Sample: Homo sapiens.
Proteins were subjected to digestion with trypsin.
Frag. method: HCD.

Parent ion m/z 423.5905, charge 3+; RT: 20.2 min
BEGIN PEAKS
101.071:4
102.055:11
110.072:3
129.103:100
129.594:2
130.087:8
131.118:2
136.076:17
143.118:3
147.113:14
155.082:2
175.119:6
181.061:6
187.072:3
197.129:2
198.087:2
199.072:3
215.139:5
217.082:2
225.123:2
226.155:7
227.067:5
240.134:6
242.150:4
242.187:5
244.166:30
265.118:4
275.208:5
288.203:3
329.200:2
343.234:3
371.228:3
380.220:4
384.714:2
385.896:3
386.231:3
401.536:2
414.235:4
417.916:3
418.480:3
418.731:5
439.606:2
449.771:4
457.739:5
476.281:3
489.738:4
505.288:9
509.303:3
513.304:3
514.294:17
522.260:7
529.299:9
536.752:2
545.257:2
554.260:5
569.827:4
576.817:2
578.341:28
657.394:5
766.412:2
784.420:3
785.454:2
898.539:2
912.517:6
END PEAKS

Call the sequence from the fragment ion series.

The precursor has m/z 423.5905 and charge 3+, which gives a neutral mass of 1267.750 Da.

The y ions, taken from the C-terminus, build up from water plus a proton (19.018):
y1 147.113: +128.095 = K
y2 244.166: +97.053 = P
y3 343.234: +99.068 = V
y 529.299: +186.065 = possibly W, or A + D, or E + G
y 657.394: +128.095 = K
y 785.454: +128.060 = Q
y 898.539: +113.085 = L/I
Step from the final y ion to the whole peptide (MH+): 370.22 = an unassigned stretch

b series (read from the N-terminus; start 1.007, a proton):
b2 242.187: +241.180 = possibly K + L/I
b3 371.228: +129.041 = E

What the steps support is {241.180}ELQK{186.065}VPK; they leave the rest open. Read L as L or I.

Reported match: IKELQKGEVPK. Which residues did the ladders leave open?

Gap 241.180 -> IK (241.179)
Gap 186.065 -> GE (186.064)
Its calculated mass is 1267.750 Da, and the precursor gives 1267.750.

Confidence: 0.99
Annotation:
y1	147.113
y2	244.166
y3	343.234
y5	529.299
y6	657.394
y6^2	329.200
y7	785.454
y8	898.539
y8^2	449.771
y9^2	514.294
y10^2	578.341
y10^3	385.896
b2	242.187
b3	371.228
b9^2	513.304
y1-H2O	129.103
y1-NH3	130.087
y2-H2O	226.155
y7-NH3^2	384.714
y9-H2O^2	505.288
y10-NH3^2	569.827
precursor-NH3^3	417.916
internal KGEV	414.235
Imm-Q	101.071
Imm-E	102.055
y10^3 13C	386.231